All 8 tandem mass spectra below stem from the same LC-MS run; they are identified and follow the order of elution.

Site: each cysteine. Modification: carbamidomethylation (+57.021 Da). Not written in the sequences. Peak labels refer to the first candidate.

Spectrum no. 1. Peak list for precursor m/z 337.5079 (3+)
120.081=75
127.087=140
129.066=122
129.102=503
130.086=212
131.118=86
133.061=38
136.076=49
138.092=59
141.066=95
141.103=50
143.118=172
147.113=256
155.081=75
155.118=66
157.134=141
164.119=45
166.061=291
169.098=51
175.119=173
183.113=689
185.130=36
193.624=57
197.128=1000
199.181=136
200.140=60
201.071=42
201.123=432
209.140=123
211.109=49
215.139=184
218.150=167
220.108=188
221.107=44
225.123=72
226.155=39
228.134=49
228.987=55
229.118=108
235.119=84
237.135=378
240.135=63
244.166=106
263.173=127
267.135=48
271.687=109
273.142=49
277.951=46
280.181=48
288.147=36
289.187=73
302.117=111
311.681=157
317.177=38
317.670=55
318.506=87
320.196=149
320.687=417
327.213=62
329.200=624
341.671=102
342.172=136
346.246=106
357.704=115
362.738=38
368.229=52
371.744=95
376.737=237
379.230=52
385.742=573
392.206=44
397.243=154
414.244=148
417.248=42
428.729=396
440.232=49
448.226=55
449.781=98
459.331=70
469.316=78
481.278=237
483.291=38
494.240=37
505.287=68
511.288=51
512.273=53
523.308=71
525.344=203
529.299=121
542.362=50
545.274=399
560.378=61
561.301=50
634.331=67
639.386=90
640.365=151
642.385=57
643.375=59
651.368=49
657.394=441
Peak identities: 147.113 [y1], 218.150 [y2], 289.187 [y3], 193.624 [y4^2], 129.102 [y1-18], 130.086 [y1-17], 200.140 [y2-18], 201.123 [y2-17], 368.229 [y4-18], 634.331 [y6-17], 317.670 [y6-17^2]
Top hit: MDLQHPAAK
Probability correct: 0.90
Modifications: none | Bond coverage: 4 of 8 | Observed mass: 1009.502 Da

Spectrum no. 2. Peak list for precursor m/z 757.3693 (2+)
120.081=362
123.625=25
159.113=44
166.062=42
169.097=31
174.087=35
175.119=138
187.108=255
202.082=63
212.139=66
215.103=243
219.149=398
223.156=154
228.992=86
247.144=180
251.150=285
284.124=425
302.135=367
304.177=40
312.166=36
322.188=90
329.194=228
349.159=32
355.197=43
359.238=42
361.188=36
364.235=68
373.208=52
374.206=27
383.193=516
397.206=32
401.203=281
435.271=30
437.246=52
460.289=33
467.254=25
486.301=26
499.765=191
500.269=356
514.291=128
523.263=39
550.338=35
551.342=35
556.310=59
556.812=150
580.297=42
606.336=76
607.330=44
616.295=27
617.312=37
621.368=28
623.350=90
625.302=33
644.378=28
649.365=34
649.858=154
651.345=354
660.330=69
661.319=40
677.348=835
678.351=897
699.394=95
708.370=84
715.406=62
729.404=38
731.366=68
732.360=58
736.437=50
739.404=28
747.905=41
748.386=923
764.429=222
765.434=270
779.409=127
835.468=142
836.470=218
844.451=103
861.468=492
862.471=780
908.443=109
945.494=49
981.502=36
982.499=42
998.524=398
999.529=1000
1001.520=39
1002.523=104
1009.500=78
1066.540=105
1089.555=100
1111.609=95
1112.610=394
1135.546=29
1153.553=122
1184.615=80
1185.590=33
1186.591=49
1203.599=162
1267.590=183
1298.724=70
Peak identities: 175.119 [y1], 359.238 [y3], 460.289 [y4], 607.330 [y5], 708.370 [y6], 779.409 [y7], 908.443 [y8], 1009.500 [y9], 1153.553 [y11], 1267.590 [y12], 247.144 [b2], 361.188 [b3], 644.378 [y6-64], 715.406 [y7-64], 844.451 [y8-64], 1002.523 [y10-64], 1089.555 [y11-64], 1135.546 [y11-18], 1203.599 [y12-64], 625.302 [y12-18^2], 219.149 [a2], 120.081 [imm. F]
Top hit: FVNSGTEATM[+15.9949]TALR
Probability correct: 0.90
Modifications: oxidation on M10 | Bond coverage: 10 of 13 | Observed mass: 1512.724 Da

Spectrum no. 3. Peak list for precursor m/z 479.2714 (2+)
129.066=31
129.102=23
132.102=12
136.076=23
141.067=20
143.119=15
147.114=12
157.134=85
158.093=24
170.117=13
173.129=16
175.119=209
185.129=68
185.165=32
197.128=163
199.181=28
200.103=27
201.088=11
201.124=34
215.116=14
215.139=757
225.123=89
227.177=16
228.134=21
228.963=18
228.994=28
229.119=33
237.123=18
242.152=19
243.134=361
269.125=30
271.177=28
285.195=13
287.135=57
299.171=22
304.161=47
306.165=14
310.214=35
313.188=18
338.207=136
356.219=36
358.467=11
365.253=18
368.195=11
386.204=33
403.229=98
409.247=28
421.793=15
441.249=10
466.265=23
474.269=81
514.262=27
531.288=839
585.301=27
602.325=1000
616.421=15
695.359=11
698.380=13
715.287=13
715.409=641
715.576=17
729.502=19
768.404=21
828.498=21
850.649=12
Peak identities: 175.119 [y1], 304.161 [y2], 403.229 [y3], 474.269 [y4], 531.288 [y5], 602.325 [y6], 715.409 [y7], 828.498 [y8], 243.134 [b2], 356.219 [b3], 158.093 [y1-17], 287.135 [y2-17], 386.204 [y3-17], 514.262 [y5-17], 585.301 [y6-17], 698.380 [y7-17], 225.123 [b2-18], 338.207 [b3-18], 409.247 [b4-18], 466.265 [b5-18], 215.139 [a2], 129.066 [internal AG], 157.134 [internal LA-28], 185.129 [internal LA], 199.181 [internal LL-28], 200.103 [internal AGA], 201.124 [internal VE-28], 227.177 [internal LL], 228.134 [internal GAV], 229.119 [internal VE], 242.152 [internal LAG], 299.171 [internal AGAV], 313.188 [internal LAGA]
Top hit: ELLAGAVER
Probability correct: 0.99
Modifications: none | Bond coverage: 8 of 8 | Observed mass: 956.528 Da

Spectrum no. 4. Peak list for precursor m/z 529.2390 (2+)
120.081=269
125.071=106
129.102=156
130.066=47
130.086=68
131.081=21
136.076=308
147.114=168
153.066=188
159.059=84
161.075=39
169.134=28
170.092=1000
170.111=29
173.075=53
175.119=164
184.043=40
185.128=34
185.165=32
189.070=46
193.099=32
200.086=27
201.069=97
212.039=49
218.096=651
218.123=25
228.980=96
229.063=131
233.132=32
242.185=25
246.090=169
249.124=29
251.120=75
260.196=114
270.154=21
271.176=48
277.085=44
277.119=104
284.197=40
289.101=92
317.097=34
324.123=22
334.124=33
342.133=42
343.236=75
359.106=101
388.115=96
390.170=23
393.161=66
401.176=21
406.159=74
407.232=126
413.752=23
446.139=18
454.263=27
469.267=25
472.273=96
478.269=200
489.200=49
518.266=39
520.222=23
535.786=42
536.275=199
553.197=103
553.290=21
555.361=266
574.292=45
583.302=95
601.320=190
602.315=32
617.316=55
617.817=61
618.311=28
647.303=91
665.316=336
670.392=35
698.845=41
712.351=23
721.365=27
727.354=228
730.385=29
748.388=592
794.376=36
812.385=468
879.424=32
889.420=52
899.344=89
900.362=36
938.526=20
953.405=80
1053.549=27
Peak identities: 147.114 [y1], 260.196 [y2], 407.232 [y3], 536.275 [y4], 665.316 [y5], 812.385 [y6], 246.090 [b2], 393.161 [b3], 129.102 [y1-18], 130.086 [y1-17], 242.185 [y2-18], 343.236 [y3-64], 472.273 [y4-64], 518.266 [y4-18], 601.320 [y5-64], 647.303 [y5-18], 748.388 [y6-64], 794.376 [y6-18], 879.424 [y7-64], 229.063 [b2-17], 218.096 [a2], 390.170 [internal EM[+15.9949]L], 406.159 [internal FEE], 553.197 [internal FEEM[+15.9949]], 120.081 [imm. F]
Top hit: NMFEEM[+15.9949]LK
Probability correct: 0.99
Modifications: oxidation on M6 | Bond coverage: 6 of 7 | Observed mass: 1056.463 Da

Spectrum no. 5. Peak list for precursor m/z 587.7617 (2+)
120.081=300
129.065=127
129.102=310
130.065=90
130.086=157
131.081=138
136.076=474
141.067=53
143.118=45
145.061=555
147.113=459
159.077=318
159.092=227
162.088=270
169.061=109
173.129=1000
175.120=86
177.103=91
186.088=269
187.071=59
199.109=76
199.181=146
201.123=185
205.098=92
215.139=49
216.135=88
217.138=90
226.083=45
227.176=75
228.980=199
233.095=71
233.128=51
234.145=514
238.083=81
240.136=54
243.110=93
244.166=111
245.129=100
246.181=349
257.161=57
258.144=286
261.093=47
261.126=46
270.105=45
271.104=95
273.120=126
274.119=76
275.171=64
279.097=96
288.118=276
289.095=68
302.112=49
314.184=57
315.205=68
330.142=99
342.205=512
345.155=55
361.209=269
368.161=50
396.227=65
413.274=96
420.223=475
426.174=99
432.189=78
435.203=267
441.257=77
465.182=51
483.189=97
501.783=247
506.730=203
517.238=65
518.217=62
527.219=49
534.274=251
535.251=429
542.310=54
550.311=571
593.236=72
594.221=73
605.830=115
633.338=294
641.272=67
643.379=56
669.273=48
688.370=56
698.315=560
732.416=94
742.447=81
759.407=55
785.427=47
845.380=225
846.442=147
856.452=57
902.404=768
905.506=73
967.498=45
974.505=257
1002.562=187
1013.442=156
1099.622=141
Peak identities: 147.113 [y1], 234.145 [y2], 420.223 [y3], 535.251 [y4], 698.315 [y5], 845.380 [y6], 902.404 [y7], 145.061 [b2], 273.120 [b3], 330.142 [b4], 129.102 [y1-18], 130.086 [y1-17], 216.135 [y2-18], 517.238 [y4-18], 1013.442 [y8-17], 506.730 [y8-18^2], 243.110 [internal GQG], 368.161 [internal GFY], 483.189 [internal GFYD], 120.081 [imm. F], 136.076 [imm. Y], 159.092 [imm. W]
Top hit: SGQGFYDWSK
Probability correct: 0.99
Modifications: none | Bond coverage: 8 of 9 | Observed mass: 1173.509 Da

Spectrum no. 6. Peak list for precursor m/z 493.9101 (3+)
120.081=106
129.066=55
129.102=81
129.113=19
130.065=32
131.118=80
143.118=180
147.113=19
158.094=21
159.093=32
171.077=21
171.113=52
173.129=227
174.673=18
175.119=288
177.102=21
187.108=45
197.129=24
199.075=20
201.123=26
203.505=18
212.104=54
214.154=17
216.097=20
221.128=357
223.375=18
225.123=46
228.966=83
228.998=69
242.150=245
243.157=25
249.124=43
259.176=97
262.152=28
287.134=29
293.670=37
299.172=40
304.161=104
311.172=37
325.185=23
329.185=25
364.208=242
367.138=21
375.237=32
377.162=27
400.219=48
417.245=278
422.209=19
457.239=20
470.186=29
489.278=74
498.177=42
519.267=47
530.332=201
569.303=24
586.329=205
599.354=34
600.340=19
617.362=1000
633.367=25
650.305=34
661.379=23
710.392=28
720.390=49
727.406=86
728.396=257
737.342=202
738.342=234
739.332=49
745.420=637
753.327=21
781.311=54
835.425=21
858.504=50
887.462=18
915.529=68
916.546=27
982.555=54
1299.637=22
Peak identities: 175.119 [y1], 262.152 [y2], 375.237 [y3], 489.278 [y4], 586.329 [y5], 293.670 [y5^2], 982.555 [y8], 498.177 [b4], 781.311 [b6], 158.094 [y1-17], 569.303 [y5-17], 470.186 [a4], 129.113 [imm. R], 159.093 [imm. W]
Top hit: MDNHPWLPNISR
Probability correct: 0.90
Modifications: none | Bond coverage: 7 of 11 | Observed mass: 1478.708 Da
Further peaks fit a co-eluting peptide: AGLQSILER (2+, m/z 493.79): 129.066 [b2], 242.150 [b3], 304.161 [y2], 417.245 [y3], 457.239 [b5], 530.332 [y4], 617.362 [y5], 745.420 [y6], 858.504 [y7], 915.529 [y8]

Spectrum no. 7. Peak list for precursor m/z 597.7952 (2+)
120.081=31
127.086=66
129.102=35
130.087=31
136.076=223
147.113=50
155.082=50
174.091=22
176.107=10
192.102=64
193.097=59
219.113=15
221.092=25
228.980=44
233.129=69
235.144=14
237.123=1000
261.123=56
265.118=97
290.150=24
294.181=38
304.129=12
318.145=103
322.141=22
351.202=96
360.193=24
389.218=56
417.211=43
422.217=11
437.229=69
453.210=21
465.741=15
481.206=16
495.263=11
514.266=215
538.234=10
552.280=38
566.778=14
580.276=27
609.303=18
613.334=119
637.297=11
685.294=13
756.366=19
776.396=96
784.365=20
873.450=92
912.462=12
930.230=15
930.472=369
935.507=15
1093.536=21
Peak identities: 147.113 [y1], 294.181 [y2], 351.202 [y3], 514.266 [y4], 613.334 [y5], 776.396 [y6], 873.450 [y7], 437.229 [y7^2], 930.472 [y8], 465.741 [y8^2], 1093.536 [y9], 265.118 [b2], 322.141 [b3], 129.102 [y1-18], 130.087 [y1-17], 304.129 [b3-18], 237.123 [a2], 127.086 [internal GP-28], 155.082 [internal GP], 193.097 [internal YG-28], 221.092 [internal YG], 233.129 [internal PY-28], 261.123 [internal PY], 318.145 [internal YGP], 360.193 [internal PYV], 417.211 [internal GPYV], 481.206 [internal YGPY], 580.276 [internal PYVYG], 120.081 [imm. F], 136.076 [imm. Y]
Top hit: TYGPYVYGFK
Probability correct: 0.99
Modifications: none | Bond coverage: 9 of 9 | Observed mass: 1193.576 Da

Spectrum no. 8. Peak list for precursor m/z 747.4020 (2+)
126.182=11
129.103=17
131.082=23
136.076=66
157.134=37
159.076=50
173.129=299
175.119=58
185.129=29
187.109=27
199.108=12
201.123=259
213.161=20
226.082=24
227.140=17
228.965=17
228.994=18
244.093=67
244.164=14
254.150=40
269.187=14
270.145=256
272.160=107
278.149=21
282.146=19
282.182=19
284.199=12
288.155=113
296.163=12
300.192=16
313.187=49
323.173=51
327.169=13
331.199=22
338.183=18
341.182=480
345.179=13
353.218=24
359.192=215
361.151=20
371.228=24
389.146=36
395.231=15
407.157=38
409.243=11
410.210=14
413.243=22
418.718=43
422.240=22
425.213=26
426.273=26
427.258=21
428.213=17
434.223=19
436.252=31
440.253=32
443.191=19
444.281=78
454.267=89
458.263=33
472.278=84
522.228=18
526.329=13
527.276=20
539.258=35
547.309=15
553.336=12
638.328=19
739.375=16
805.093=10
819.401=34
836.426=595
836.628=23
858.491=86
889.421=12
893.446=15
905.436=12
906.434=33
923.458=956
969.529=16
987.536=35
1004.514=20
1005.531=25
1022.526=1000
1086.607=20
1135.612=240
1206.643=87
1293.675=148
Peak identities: 175.119 [y1], 338.183 [y2], 425.213 [y3], 539.258 [y4], 638.328 [y5], 739.375 [y6], 836.426 [y7], 418.718 [y7^2], 923.458 [y8], 1022.526 [y9], 1135.612 [y10], 1206.643 [y11], 1293.675 [y12], 201.123 [b2], 288.155 [b3], 359.192 [b4], 472.278 [b5], 522.228 [y4-17], 819.401 [y7-17], 905.436 [y8-18], 906.434 [y8-17], 1004.514 [y9-18], 270.145 [b3-18], 341.182 [b4-18], 454.267 [b5-18], 553.336 [b6-18], 173.129 [a2], 331.199 [a4], 444.281 [a5], 131.082 [internal SA-28], 157.134 [internal AI-28], 159.076 [internal SA], 185.129 [internal AI], 187.109 [internal VS], 199.108 [internal PT], 213.161 [internal IV], 254.150 [internal LSA-18], 272.160 [internal LSA], 282.182 [internal IVS-18], 284.199 [internal AIV], 300.192 [internal IVS], 371.228 [internal SAIV], 136.076 [imm. Y]
Top hit: SLSAIVSPTVNSYR
Probability correct: 0.99
Modifications: none | Bond coverage: 12 of 13 | Observed mass: 1492.789 Da
Further peaks fit a co-eluting peptide: ENYVEPTLIEASK (2+, m/z 746.88): 244.093 [b2], 407.157 [b3], 434.223 [y4], 547.309 [y5], 858.491 [y8], 987.536 [y9], 1086.607 [y10]

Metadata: The sample: organism: Metallosphaera javensis; material: whole cells; treatment: none (host monoculture). The sample was digested using trypsin. Fragmentation by HCD; spectra measured on Orbitrap Exploris 480.